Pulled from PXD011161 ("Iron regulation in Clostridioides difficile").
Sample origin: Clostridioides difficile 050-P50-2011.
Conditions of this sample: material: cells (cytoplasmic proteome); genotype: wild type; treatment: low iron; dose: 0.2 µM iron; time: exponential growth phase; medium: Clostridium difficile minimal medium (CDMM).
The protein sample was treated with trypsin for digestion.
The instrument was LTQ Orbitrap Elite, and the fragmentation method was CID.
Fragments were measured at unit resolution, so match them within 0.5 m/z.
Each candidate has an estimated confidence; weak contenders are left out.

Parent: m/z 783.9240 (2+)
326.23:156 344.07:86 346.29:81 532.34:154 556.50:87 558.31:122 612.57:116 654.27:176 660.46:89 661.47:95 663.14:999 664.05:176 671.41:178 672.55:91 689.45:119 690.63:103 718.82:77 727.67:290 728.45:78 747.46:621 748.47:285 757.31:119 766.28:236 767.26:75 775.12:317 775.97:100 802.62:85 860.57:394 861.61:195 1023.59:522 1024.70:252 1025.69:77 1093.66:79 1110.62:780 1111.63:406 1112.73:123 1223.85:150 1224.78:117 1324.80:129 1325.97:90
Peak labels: 346.29 -> y(3) +AKK, 532.34 -> y(5) +GE, 660.46 -> y(6) +Q, 747.46 -> y(7) +S, 860.57 -> y(8) +I, 1023.59 -> y(9) +Y, 1110.62 -> y(10) +S, 1223.85 -> y(11) +I, 612.57 -> y(11)(2+), 1324.80 -> y(12) +T, 663.14 -> y(12)(2+), 727.67 -> y(13)(2+) +E, 1093.66 -> y(10)-NH3, 326.23 -> b(3)-H2O, 689.45 -> b(6)-H2O, 775.12 -> parent-H2O(2+), 748.47 -> y(7) M+1, 861.61 -> y(8) M+1, 1024.70 -> y(9) M+1, 1111.63 -> y(10) M+1, 1224.78 -> y(11) M+1, 1325.97 -> y(12) M+1
First choice: IETISYISQGEAKK
Confidence in the match: 99%
Could also be: none found
Chemical formula: C69H115N17O24
Theoretical neutral mass: 1565.8301 Da
Precursor mass error: +2.1 ppm
Intensity explained: 75%
Bonds covered: 10 of 13
Stretches of unproven order: G10-E11, A12-K14